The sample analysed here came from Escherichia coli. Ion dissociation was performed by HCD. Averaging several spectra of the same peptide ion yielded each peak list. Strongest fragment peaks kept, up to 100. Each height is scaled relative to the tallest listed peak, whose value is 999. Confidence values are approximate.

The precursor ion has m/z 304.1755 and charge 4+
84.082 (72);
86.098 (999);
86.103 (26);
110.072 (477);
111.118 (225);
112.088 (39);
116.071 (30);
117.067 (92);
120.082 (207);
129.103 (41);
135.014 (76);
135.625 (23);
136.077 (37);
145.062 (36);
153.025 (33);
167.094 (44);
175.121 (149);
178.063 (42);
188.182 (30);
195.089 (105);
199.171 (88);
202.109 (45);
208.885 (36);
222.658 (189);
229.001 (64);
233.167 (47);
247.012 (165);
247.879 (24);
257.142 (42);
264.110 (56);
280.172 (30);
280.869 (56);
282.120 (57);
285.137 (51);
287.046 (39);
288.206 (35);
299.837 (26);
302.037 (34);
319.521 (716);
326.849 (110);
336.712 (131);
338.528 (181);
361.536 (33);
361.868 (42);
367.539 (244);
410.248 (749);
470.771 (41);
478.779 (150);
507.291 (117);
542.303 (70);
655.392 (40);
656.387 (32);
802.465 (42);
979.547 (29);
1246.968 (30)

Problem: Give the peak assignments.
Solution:
m/z 175.121: y1+ +R
m/z 288.206: y2+ +L
m/z 222.658: y3++ +R
m/z 280.172: y4++ +D
m/z 336.712: y5++ +L
m/z 410.248: y6++ +F
m/z 478.779: y7++ +H
m/z 319.521: y7+++
m/z 507.291: y8++ +G
m/z 338.528: y8+++
m/z 367.539: y9+++ +S
m/z 542.303: y4-NH3+
m/z 655.392: y5-NH3+
m/z 802.465: y6-NH3+
m/z 117.067: internal-SG-CO
m/z 145.062: internal-SG
m/z 167.094: internal-GH-CO
m/z 195.089: internal-GH
m/z 257.142: internal-HF-CO
m/z 264.110: internal-SGH-H2O
m/z 282.120: internal-SGH
m/z 285.137: internal-HF
m/z 86.098: immonium L/I
m/z 110.072: immonium H
m/z 112.088: immonium R-NH3
m/z 120.082: immonium F
m/z 656.387: y5-NH3+ iso1

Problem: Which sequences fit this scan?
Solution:
  LSGHFLDRLR, probability 99%

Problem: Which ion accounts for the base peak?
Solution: The ion immonium L/I accounts for m/z 86.098: the immonium ion of leucine or isoleucine.